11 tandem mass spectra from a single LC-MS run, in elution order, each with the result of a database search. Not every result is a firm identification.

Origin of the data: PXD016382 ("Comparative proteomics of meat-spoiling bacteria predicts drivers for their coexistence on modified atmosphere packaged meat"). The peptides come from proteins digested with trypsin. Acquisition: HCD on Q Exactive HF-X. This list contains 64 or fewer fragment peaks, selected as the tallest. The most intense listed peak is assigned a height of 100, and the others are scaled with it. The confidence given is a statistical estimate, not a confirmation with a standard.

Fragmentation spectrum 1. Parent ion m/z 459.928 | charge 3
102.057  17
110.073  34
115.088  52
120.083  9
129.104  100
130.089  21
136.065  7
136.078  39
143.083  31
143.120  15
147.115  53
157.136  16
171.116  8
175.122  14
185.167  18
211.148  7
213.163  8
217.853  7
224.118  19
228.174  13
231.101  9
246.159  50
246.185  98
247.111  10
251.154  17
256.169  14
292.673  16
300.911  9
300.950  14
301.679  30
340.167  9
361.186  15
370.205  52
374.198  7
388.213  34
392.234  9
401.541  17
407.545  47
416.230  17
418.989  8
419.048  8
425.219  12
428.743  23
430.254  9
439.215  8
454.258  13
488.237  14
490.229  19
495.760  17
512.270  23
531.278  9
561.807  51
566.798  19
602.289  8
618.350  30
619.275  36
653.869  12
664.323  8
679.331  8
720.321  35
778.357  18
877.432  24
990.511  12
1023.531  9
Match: AAIVNKD(-18.01)HSVDVK - tentative, 60%; else AAIVNKDHSVD(-18.01)VK - speculative, 15%; else AAIVNKDHS(-18.01)VDVK - speculative, 10%
The fragments leave the site open.
Annotated peaks, assuming the first:
102.057  17 <none>
110.073  34 <H immonium>
115.088  52 <a2>
120.083  9 <none>
129.104  100 <y1-H2O>
130.089  21 <y1-NH3>
136.065  7 <none>
136.078  39 <none>
143.083  31 <b2>
143.120  15 <none>
147.115  53 <y1>
157.136  16 <none>
171.116  8 <none>
175.122  14 <none>
185.167  18 <none>
211.148  7 <none>
213.163  8 <none>
217.853  7 <none>
224.118  19 <none>
228.174  13 <a3>
231.101  9 <none>
246.159  50 <none>
246.185  98 <y2>
247.111  10 <none>
251.154  17 <none>
256.169  14 <b3>
292.673  16 <none>
300.911  9 <none>
300.950  14 <none>
301.679  30 <none>
340.167  9 <int. NKD(-18.01)>
361.186  15 <none>
370.205  52 <none>
374.198  7 <none>
388.213  34 <none>
392.234  9 <none>
401.541  17 <none>
407.545  47 <none>
416.230  17 <b8^2>
418.989  8 <none>
419.048  8 <none>
425.219  12 <none>
428.743  23 <none>
430.254  9 <none>
439.215  8 <none>
454.258  13 <none>
488.237  14 <none>
490.229  19 <none>
495.760  17 <none>
512.270  23 <y9^2>
531.278  9 <none>
561.807  51 <y10^2>
566.798  19 <b11^2>
602.289  8 <none>
618.350  30 <y11^2>
619.275  36 <none>
653.869  12 <y12^2>
664.323  8 <none>
679.331  8 <none>
720.321  35 <none>
778.357  18 <none>
877.432  24 <none>
990.511  12 <none>
1023.531  9 <y9>

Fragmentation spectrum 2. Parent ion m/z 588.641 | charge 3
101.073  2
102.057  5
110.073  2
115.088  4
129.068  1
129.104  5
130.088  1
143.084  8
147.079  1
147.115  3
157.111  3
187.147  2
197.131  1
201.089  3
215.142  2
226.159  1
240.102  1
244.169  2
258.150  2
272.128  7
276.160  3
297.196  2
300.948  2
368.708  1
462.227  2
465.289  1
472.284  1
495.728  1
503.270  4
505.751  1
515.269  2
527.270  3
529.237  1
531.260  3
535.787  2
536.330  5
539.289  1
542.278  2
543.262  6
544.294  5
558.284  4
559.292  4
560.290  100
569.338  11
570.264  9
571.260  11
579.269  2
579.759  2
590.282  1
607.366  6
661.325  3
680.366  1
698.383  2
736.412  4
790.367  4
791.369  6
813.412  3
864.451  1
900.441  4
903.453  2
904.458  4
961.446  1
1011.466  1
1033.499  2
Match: MKAEKAAEIEAQADEK as its M+2 isotope - good, 90%
Intensity explained: 17%; Bond coverage: 7 of 15; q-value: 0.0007
Annotated peaks:
101.073  2 <Q immonium>
102.057  5 <E immonium>
110.073  2 <none>
115.088  4 <none>
129.068  1 <none>
129.104  5 <y1-H2O>
130.088  1 <y1-NH3>
143.084  8 <none>
147.079  1 <none>
147.115  3 <y1>
157.111  3 <none>
187.147  2 <none>
197.131  1 <none>
201.089  3 <none>
215.142  2 <none>
226.159  1 <none>
240.102  1 <none>
244.169  2 <none>
258.150  2 <y2-H2O>
272.128  7 <none>
276.160  3 <y2>
297.196  2 <none>
300.948  2 <none>
368.708  1 <none>
462.227  2 <y4>
465.289  1 <none>
472.284  1 <none>
495.728  1 <none>
503.270  4 <none>
505.751  1 <none>
515.269  2 <none>
527.270  3 <none>
529.237  1 <none>
531.260  3 <none>
535.787  2 <none>
536.330  5 <none>
539.289  1 <none>
542.278  2 <none>
543.262  6 <y10-H2O^2>
544.294  5 <none>
558.284  4 <none>
559.292  4 <none>
560.290  100 <none>
569.338  11 <none>
570.264  9 <none>
571.260  11 <none>
579.269  2 <none>
579.759  2 <none>
590.282  1 <y5>
607.366  6 <none>
661.325  3 <y6>
680.366  1 <none>
698.383  2 <none>
736.412  4 <none>
790.367  4 <y7>
791.369  6 <y7+i>
813.412  3 <none>
864.451  1 <none>
900.441  4 <none>
903.453  2 <y8>
904.458  4 <y8+i>
961.446  1 <none>
1011.466  1 <none>
1033.499  2 <none>

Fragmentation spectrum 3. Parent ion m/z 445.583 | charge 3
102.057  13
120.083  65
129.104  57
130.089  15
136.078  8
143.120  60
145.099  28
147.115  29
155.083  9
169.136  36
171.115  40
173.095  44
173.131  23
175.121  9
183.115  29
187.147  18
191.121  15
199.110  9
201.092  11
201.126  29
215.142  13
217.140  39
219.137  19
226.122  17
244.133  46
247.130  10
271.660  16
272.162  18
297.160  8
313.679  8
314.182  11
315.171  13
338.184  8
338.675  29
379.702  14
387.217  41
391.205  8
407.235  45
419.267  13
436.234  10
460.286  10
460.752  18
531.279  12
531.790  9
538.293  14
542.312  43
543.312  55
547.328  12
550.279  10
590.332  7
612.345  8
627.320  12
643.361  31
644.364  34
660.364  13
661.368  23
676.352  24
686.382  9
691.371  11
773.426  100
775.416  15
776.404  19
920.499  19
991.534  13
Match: VATAAFPEQSGKK as its M+1 isotope - firm, 99%
Intensity explained: 42%; Bond coverage: 8 of 12; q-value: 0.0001
Annotated peaks:
102.057  13 <E immonium>
120.083  65 <F immonium>
129.104  57 <y1-H2O>
130.089  15 <y1-NH3>
136.078  8 <none>
143.120  60 <a2>
145.099  28 <none>
147.115  29 <y1>
155.083  9 <none>
169.136  36 <none>
171.115  40 <b2>
173.095  44 <none>
173.131  23 <none>
175.121  9 <none>
183.115  29 <none>
187.147  18 <none>
191.121  15 <none>
199.110  9 <none>
201.092  11 <none>
201.126  29 <none>
215.142  13 <none>
217.140  39 <none>
219.137  19 <none>
226.122  17 <int. ATA-H2O>
244.133  46 <int. ATA>
247.130  10 <none>
271.660  16 <none>
272.162  18 <b3>
297.160  8 <none>
313.679  8 <none>
314.182  11 <none>
315.171  13 <int. ATAA>
338.184  8 <none>
338.675  29 <none>
379.702  14 <none>
387.217  41 <y7^2>
391.205  8 <int. TAAF>
407.235  45 <none>
419.267  13 <y4>
436.234  10 <none>
460.286  10 <none>
460.752  18 <y8^2>
531.279  12 <none>
531.790  9 <y10^2>
538.293  14 <none>
542.312  43 <none>
543.312  55 <none>
547.328  12 <y5>
550.279  10 <none>
590.332  7 <none>
612.345  8 <none>
627.320  12 <int. PEQSGK>
643.361  31 <none>
644.364  34 <none>
660.364  13 <none>
661.368  23 <none>
676.352  24 <none>
686.382  9 <none>
691.371  11 <none>
773.426  100 <y7>
775.416  15 <none>
776.404  19 <none>
920.499  19 <y8>
991.534  13 <y9>

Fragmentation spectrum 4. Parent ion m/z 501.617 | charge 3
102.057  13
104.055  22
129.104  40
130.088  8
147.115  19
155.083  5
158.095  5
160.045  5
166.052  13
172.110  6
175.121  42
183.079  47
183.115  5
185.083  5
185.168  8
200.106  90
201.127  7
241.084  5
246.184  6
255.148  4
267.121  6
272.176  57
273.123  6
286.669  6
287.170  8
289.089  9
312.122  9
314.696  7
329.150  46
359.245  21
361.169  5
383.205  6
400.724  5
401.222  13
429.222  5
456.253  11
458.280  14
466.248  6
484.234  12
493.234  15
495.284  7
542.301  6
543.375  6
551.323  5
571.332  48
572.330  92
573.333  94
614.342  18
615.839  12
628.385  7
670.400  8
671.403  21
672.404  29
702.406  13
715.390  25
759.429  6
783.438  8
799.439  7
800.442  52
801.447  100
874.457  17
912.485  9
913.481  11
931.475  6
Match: RISTLMGDKVEPR as its M+1 isotope - firm, 99%
Intensity explained: 36%; Bond coverage: 8 of 12; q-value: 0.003; Taxon: Brochothrix thermosphacta
Annotated peaks:
102.057  13 <E immonium>
104.055  22 <M immonium>
129.104  40 <none>
130.088  8 <none>
147.115  19 <none>
155.083  5 <none>
158.095  5 <y1-NH3>
160.045  5 <none>
166.052  13 <none>
172.110  6 <none>
175.121  42 <y1>
183.079  47 <none>
183.115  5 <none>
185.083  5 <none>
185.168  8 <none>
200.106  90 <none>
201.127  7 <none>
241.084  5 <none>
246.184  6 <none>
255.148  4 <y2-NH3>
267.121  6 <none>
272.176  57 <y2>
273.123  6 <none>
286.669  6 <none>
287.170  8 <none>
289.089  9 <none>
312.122  9 <none>
314.696  7 <y5^2>
329.150  46 <none>
359.245  21 <none>
361.169  5 <none>
383.205  6 <y3-H2O>
400.724  5 <y7^2>
401.222  13 <y3>
429.222  5 <b8-NH3^2>
456.253  11 <none>
458.280  14 <b4>
466.248  6 <y8^2>
484.234  12 <none>
493.234  15 <none>
495.284  7 <precursor-H2O^3>
542.301  6 <b10-H2O^2>
543.375  6 <none>
551.323  5 <b10^2>
571.332  48 <none>
572.330  92 <none>
573.333  94 <none>
614.342  18 <none>
615.839  12 <b11^2>
628.385  7 <y5>
670.400  8 <none>
671.403  21 <none>
672.404  29 <none>
702.406  13 <b6>
715.390  25 <none>
759.429  6 <b7>
783.438  8 <none>
799.439  7 <none>
800.442  52 <y7>
801.447  100 <y7+i>
874.457  17 <b8>
912.485  9 <none>
913.481  11 <y8-H2O>
931.475  6 <y8>

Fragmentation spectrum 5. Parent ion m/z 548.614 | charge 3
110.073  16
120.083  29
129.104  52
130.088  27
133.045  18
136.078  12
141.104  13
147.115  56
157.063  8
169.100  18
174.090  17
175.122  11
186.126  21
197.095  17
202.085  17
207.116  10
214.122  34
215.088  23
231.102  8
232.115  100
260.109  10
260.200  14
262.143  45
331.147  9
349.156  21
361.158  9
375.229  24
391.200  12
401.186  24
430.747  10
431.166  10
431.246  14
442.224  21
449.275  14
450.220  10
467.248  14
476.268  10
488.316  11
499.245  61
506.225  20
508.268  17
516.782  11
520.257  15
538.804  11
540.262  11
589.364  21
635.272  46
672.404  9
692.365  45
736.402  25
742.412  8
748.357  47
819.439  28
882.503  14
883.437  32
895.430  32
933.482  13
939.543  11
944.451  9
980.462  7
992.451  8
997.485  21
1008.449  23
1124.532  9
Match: C(+57.02)VGSYHGHGDSLLIK as its M+1 isotope - good, 90%
Intensity explained: 28%; Bond coverage: 5 of 14; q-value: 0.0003; Taxon: Brochothrix thermosphacta
Annotated peaks:
110.073  16 <H immonium>
120.083  29 <none>
129.104  52 <y1-H2O>
130.088  27 <y1-NH3>
133.045  18 <a1>
136.078  12 <Y immonium>
141.104  13 <none>
147.115  56 <y1>
157.063  8 <none>
169.100  18 <none>
174.090  17 <none>
175.122  11 <none>
186.126  21 <none>
197.095  17 <none>
202.085  17 <none>
207.116  10 <none>
214.122  34 <none>
215.088  23 <none>
231.102  8 <none>
232.115  100 <a2>
260.109  10 <b2>
260.200  14 <y2>
262.143  45 <none>
331.147  9 <none>
349.156  21 <none>
361.158  9 <none>
375.229  24 <none>
391.200  12 <none>
401.186  24 <none>
430.747  10 <none>
431.166  10 <none>
431.246  14 <none>
442.224  21 <none>
449.275  14 <none>
450.220  10 <none>
467.248  14 <none>
476.268  10 <none>
488.316  11 <none>
499.245  61 <none>
506.225  20 <none>
508.268  17 <none>
516.782  11 <none>
520.257  15 <none>
538.804  11 <y10^2>
540.262  11 <none>
589.364  21 <none>
635.272  46 <none>
672.404  9 <none>
692.365  45 <y13^2>
736.402  25 <none>
742.412  8 <none>
748.357  47 <none>
819.439  28 <none>
882.503  14 <none>
883.437  32 <none>
895.430  32 <none>
933.482  13 <none>
939.543  11 <y9>
944.451  9 <none>
980.462  7 <none>
992.451  8 <none>
997.485  21 <none>
1008.449  23 <none>
1124.532  9 <none>

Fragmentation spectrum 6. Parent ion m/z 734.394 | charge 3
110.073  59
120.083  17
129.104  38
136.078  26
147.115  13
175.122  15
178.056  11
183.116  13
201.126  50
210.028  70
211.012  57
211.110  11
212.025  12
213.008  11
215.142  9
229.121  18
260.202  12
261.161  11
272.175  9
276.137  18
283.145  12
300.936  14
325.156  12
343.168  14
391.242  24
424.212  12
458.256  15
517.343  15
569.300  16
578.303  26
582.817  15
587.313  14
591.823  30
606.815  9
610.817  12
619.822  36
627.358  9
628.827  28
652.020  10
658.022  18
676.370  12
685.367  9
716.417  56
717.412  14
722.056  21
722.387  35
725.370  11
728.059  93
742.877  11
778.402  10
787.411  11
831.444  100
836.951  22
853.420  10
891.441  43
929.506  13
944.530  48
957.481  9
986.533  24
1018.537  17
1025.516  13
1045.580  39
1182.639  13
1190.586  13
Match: EVNGKVEYVHTIN(+0.98)GSGLAVGR as its M+1 isotope - good, 85%
Intensity explained: 59%; Bond coverage: 10 of 20; Taxon: Brochothrix thermosphacta
Annotated peaks:
110.073  59 <H immonium>
120.083  17 <none>
129.104  38 <none>
136.078  26 <Y immonium>
147.115  13 <none>
175.122  15 <y1>
178.056  11 <none>
183.116  13 <none>
201.126  50 <a2>
210.028  70 <none>
211.012  57 <none>
211.110  11 <b2-H2O>
212.025  12 <none>
213.008  11 <none>
215.142  9 <int. TI>
229.121  18 <b2>
260.202  12 <none>
261.161  11 <none>
272.175  9 <none>
276.137  18 <none>
283.145  12 <none>
300.936  14 <none>
325.156  12 <b3-H2O>
343.168  14 <b3>
391.242  24 <none>
424.212  12 <none>
458.256  15 <none>
517.343  15 <none>
569.300  16 <b10-H2O^2>
578.303  26 <b10^2>
582.817  15 <y12-H2O^2>
587.313  14 <none>
591.823  30 <y12^2>
606.815  9 <none>
610.817  12 <none>
619.822  36 <b11-H2O^2>
627.358  9 <b6>
628.827  28 <b11^2>
652.020  10 <none>
658.022  18 <y19^3>
676.370  12 <b12-H2O^2>
685.367  9 <b12^2>
716.417  56 <y8>
717.412  14 <none>
722.056  21 <none>
722.387  35 <none>
725.370  11 <none>
728.059  93 <precursor-H2O^3>
742.877  11 <b13^2>
778.402  10 <y15-H2O^2>
787.411  11 <y15^2>
831.444  100 <y9>
836.951  22 <y16^2>
853.420  10 <none>
891.441  43 <none>
929.506  13 <y18^2>
944.530  48 <y10>
957.481  9 <none>
986.533  24 <y19^2>
1018.537  17 <b9>
1025.516  13 <none>
1045.580  39 <y11>
1182.639  13 <y12>
1190.586  13 <none>

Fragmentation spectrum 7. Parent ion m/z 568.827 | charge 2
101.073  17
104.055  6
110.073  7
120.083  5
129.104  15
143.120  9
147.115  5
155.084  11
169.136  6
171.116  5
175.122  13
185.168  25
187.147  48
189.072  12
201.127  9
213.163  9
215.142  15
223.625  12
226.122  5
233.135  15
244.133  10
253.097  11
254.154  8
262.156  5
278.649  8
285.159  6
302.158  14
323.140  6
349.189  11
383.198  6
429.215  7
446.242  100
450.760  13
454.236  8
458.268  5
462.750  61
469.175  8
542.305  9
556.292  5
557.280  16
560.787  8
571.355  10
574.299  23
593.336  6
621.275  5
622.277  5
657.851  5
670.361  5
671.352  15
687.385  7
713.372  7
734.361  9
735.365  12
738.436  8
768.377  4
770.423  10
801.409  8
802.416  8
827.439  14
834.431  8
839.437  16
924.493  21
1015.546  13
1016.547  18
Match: VLPGVEALNN(-17.03)K - speculative, 35%; else VLPGVEALN(-17.03)NK - speculative, 5%
The fragments leave the site open.
Annotated peaks, assuming the first:
101.073  17 <none>
104.055  6 <none>
110.073  7 <none>
120.083  5 <none>
129.104  15 <y1-H2O>
143.120  9 <none>
147.115  5 <y1>
155.084  11 <none>
169.136  6 <none>
171.116  5 <none>
175.122  13 <none>
185.168  25 <a2>
187.147  48 <none>
189.072  12 <none>
201.127  9 <none>
213.163  9 <b2>
215.142  15 <none>
223.625  12 <none>
226.122  5 <y2-H2O>
233.135  15 <none>
244.133  10 <y2>
253.097  11 <none>
254.154  8 <none>
262.156  5 <none>
278.649  8 <none>
285.159  6 <none>
302.158  14 <none>
323.140  6 <none>
349.189  11 <none>
383.198  6 <none>
429.215  7 <none>
446.242  100 <none>
450.760  13 <none>
454.236  8 <y4-NH3>
458.268  5 <none>
462.750  61 <y9^2>
469.175  8 <none>
542.305  9 <y5>
556.292  5 <none>
557.280  16 <none>
560.787  8 <none>
571.355  10 <none>
574.299  23 <none>
593.336  6 <none>
621.275  5 <none>
622.277  5 <none>
657.851  5 <none>
670.361  5 <none>
671.352  15 <y6>
687.385  7 <none>
713.372  7 <none>
734.361  9 <none>
735.365  12 <none>
738.436  8 <none>
768.377  4 <none>
770.423  10 <y7>
801.409  8 <none>
802.416  8 <none>
827.439  14 <y8>
834.431  8 <none>
839.437  16 <none>
924.493  21 <y9>
1015.546  13 <none>
1016.547  18 <none>

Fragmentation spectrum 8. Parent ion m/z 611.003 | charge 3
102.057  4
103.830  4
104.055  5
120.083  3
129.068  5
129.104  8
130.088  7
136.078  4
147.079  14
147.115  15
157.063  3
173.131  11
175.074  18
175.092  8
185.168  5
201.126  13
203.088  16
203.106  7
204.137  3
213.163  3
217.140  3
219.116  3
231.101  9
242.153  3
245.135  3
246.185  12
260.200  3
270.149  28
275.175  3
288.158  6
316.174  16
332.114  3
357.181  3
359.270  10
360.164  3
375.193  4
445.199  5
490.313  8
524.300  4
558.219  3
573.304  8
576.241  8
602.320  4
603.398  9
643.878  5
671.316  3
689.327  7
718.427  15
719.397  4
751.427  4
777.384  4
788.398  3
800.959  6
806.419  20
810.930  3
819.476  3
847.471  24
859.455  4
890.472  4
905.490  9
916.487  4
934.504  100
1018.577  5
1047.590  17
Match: IPSDEKNLDGLNFLAGK - good, 95%
Intensity explained: 34%; Bond coverage: 8 of 16; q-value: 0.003; Taxon: Brochothrix thermosphacta
Annotated peaks:
102.057  4 <E immonium>
103.830  4 <none>
104.055  5 <none>
120.083  3 <F immonium>
129.068  5 <none>
129.104  8 <y1-H2O>
130.088  7 <y1-NH3>
136.078  4 <none>
147.079  14 <none>
147.115  15 <y1>
157.063  3 <none>
173.131  11 <none>
175.074  18 <none>
175.092  8 <none>
185.168  5 <none>
201.126  13 <none>
203.088  16 <none>
203.106  7 <none>
204.137  3 <y2>
213.163  3 <none>
217.140  3 <none>
219.116  3 <none>
231.101  9 <none>
242.153  3 <int. LAG>
245.135  3 <none>
246.185  12 <none>
260.200  3 <none>
270.149  28 <none>
275.175  3 <y3>
288.158  6 <none>
316.174  16 <none>
332.114  3 <int. SDE>
357.181  3 <none>
359.270  10 <none>
360.164  3 <none>
375.193  4 <none>
445.199  5 <none>
490.313  8 <none>
524.300  4 <y10^2>
558.219  3 <none>
573.304  8 <y16^3>
576.241  8 <none>
602.320  4 <none>
603.398  9 <none>
643.878  5 <none>
671.316  3 <none>
689.327  7 <none>
718.427  15 <none>
719.397  4 <none>
751.427  4 <none>
777.384  4 <none>
788.398  3 <none>
800.959  6 <none>
806.419  20 <none>
810.930  3 <y15^2>
819.476  3 <y8>
847.471  24 <none>
859.455  4 <y16^2>
890.472  4 <none>
905.490  9 <none>
916.487  4 <y9-H2O>
934.504  100 <y9>
1018.577  5 <none>
1047.590  17 <y10>

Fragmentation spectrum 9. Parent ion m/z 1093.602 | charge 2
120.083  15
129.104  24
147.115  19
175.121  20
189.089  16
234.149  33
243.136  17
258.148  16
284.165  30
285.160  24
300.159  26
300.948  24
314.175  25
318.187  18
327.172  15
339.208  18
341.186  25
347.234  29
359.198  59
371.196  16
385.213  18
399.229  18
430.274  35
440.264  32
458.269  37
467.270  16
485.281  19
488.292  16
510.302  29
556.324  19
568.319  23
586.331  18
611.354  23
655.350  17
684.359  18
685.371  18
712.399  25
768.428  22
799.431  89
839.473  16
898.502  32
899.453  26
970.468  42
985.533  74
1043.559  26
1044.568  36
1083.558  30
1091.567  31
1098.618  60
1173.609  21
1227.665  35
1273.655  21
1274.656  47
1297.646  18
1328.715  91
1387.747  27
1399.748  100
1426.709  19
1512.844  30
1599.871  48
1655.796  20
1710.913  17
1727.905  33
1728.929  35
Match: TSIGVQSLATELSVSTTYLSK as its M+1 isotope - firm, 99%
Intensity explained: 59%; Bond coverage: 18 of 20; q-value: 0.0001
Annotated peaks:
120.083  15 <none>
129.104  24 <y1-H2O>
147.115  19 <y1>
175.121  20 <none>
189.089  16 <b2>
234.149  33 <y2>
243.136  17 <int. EL>
258.148  16 <int. SIG>
284.165  30 <b3-H2O>
285.160  24 <int. GVQ>
300.159  26 <none>
300.948  24 <none>
314.175  25 <none>
318.187  18 <none>
327.172  15 <none>
339.208  18 <none>
341.186  25 <b4-H2O>
347.234  29 <y3>
359.198  59 <b4>
371.196  16 <none>
385.213  18 <none>
399.229  18 <none>
430.274  35 <a5>
440.264  32 <none>
458.269  37 <b5>
467.270  16 <none>
485.281  19 <none>
488.292  16 <none>
510.302  29 <y4>
556.324  19 <none>
568.319  23 <b6-H2O>
586.331  18 <b6>
611.354  23 <y5>
655.350  17 <b7-H2O>
684.359  18 <none>
685.371  18 <none>
712.399  25 <y6>
768.428  22 <b8-H2O>
799.431  89 <y7>
839.473  16 <b9-H2O>
898.502  32 <y8>
899.453  26 <none>
970.468  42 <none>
985.533  74 <y9>
1043.559  26 <none>
1044.568  36 <none>
1083.558  30 <none>
1091.567  31 <none>
1098.618  60 <y10>
1173.609  21 <none>
1227.665  35 <y11>
1273.655  21 <none>
1274.656  47 <none>
1297.646  18 <none>
1328.715  91 <y12>
1387.747  27 <none>
1399.748  100 <y13>
1426.709  19 <none>
1512.844  30 <y14>
1599.871  48 <y15>
1655.796  20 <none>
1710.913  17 <y16-NH3>
1727.905  33 <none>
1728.929  35 <none>

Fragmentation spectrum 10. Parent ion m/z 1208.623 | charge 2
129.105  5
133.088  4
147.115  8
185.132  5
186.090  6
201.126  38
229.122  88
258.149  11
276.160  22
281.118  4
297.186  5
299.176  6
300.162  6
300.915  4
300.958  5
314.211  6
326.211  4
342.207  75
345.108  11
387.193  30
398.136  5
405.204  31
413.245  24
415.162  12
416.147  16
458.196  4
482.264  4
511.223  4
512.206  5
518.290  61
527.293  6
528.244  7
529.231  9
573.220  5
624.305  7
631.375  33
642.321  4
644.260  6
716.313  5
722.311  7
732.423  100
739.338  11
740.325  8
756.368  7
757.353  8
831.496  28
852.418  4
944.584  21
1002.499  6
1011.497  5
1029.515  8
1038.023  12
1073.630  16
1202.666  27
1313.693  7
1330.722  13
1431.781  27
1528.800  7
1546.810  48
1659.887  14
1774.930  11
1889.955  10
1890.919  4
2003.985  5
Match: DLIANN(+0.98)DIDTQEELVTLLEEK - good, 95%
Intensity explained: 88%; Bond coverage: 19 of 20; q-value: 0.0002; Taxon: Brochothrix thermosphacta
Annotated peaks:
129.105  5 <y1-H2O>
133.088  4 <none>
147.115  8 <y1>
185.132  5 <int. IA>
186.090  6 <int. AN>
201.126  38 <a2>
229.122  88 <b2>
258.149  11 <y2-H2O>
276.160  22 <y2>
281.118  4 <none>
297.186  5 <none>
299.176  6 <int. IAN>
300.162  6 <none>
300.915  4 <none>
300.958  5 <none>
314.211  6 <a3>
326.211  4 <none>
342.207  75 <b3>
345.108  11 <int. NN(+0.98)D>
387.193  30 <y3-H2O>
398.136  5 <none>
405.204  31 <y3>
413.245  24 <b4>
415.162  12 <none>
416.147  16 <int. ANN(+0.98)D>
458.196  4 <int. NN(+0.98)DI>
482.264  4 <none>
511.223  4 <none>
512.206  5 <none>
518.290  61 <y4>
527.293  6 <b5>
528.244  7 <none>
529.231  9 <none>
573.220  5 <none>
624.305  7 <b6-H2O>
631.375  33 <y5>
642.321  4 <b6>
644.260  6 <none>
716.313  5 <none>
722.311  7 <none>
732.423  100 <y6>
739.338  11 <b7-H2O>
740.325  8 <b7-NH3>
756.368  7 <none>
757.353  8 <b7>
831.496  28 <y7>
852.418  4 <b8-H2O>
944.584  21 <y8>
1002.499  6 <y17^2>
1011.497  5 <none>
1029.515  8 <y18-NH3^2>
1038.023  12 <y18^2>
1073.630  16 <y9>
1202.666  27 <y10>
1313.693  7 <y11-NH3>
1330.722  13 <y11>
1431.781  27 <y12>
1528.800  7 <y13-H2O>
1546.810  48 <y13>
1659.887  14 <y14>
1774.930  11 <y15>
1889.955  10 <y16>
1890.919  4 <none>
2003.985  5 <y17>

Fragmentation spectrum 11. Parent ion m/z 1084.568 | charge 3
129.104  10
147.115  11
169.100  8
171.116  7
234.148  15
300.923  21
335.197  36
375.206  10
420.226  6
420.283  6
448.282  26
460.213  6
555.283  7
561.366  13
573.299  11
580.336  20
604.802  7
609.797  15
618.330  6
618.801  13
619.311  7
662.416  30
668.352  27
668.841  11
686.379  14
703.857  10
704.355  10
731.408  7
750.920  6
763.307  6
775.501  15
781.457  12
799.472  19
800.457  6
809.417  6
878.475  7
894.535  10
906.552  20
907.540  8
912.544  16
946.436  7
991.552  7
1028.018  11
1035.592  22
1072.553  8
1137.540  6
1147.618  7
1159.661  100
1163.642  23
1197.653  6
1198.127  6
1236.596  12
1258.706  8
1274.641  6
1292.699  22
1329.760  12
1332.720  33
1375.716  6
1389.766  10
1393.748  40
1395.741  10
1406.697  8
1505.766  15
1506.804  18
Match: ESKDILLLC(+57.02)SDGLNDALTEQEMITLLTSK as its M+1 isotope - fair, 80%; else ESKDILLLC(+57.02)SDGLN(+0.98)DALTEQEMITLLTSK - speculative, 20%
The 1 Da shift has two readings: isotope or deamidation.
Taxon: Brochothrix thermosphacta
Annotated peaks, assuming the first:
129.104  10 <y1-H2O>
147.115  11 <y1>
169.100  8 <none>
171.116  7 <int. GL>
234.148  15 <y2>
300.923  21 <none>
335.197  36 <y3>
375.206  10 <none>
420.226  6 <none>
420.283  6 <none>
448.282  26 <y4>
460.213  6 <b4>
555.283  7 <b5-H2O>
561.366  13 <y5>
573.299  11 <b5>
580.336  20 <none>
604.802  7 <none>
609.797  15 <none>
618.330  6 <none>
618.801  13 <none>
619.311  7 <none>
662.416  30 <y6>
668.352  27 <b6-H2O>
668.841  11 <none>
686.379  14 <b6>
703.857  10 <none>
704.355  10 <none>
731.408  7 <none>
750.920  6 <none>
763.307  6 <none>
775.501  15 <y7>
781.457  12 <b7-H2O>
799.472  19 <b7>
800.457  6 <none>
809.417  6 <none>
878.475  7 <none>
894.535  10 <b8-H2O>
906.552  20 <y8>
907.540  8 <none>
912.544  16 <b8>
946.436  7 <none>
991.552  7 <none>
1028.018  11 <none>
1035.592  22 <y9>
1072.553  8 <none>
1137.540  6 <none>
1147.618  7 <none>
1159.661  100 <none>
1163.642  23 <y10>
1197.653  6 <none>
1198.127  6 <none>
1236.596  12 <none>
1258.706  8 <none>
1274.641  6 <b11>
1292.699  22 <y11>
1329.760  12 <none>
1332.720  33 <none>
1375.716  6 <y12-H2O>
1389.766  10 <none>
1393.748  40 <y12>
1395.741  10 <none>
1406.697  8 <none>
1505.766  15 <none>
1506.804  18 <y13>